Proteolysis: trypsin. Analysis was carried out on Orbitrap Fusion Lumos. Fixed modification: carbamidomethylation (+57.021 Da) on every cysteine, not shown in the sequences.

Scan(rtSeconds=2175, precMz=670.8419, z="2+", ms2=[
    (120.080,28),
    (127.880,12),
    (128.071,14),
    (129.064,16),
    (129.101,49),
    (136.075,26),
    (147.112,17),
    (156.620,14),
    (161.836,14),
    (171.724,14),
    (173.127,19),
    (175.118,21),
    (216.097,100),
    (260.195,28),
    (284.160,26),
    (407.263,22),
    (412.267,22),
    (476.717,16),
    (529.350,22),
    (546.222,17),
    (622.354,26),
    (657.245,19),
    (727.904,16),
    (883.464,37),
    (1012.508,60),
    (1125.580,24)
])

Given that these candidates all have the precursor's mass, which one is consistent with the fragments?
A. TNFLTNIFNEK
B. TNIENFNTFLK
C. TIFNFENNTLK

Choose B, TNIENFNTFLK.

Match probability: 99%
Assignments:
mz,ion
147.112,y1
260.195,y2
407.263,y3
622.354,y5
883.464,y7
1012.508,y8
1125.580,y9
216.097,b2
129.101,y1-H2O
120.080,F immonium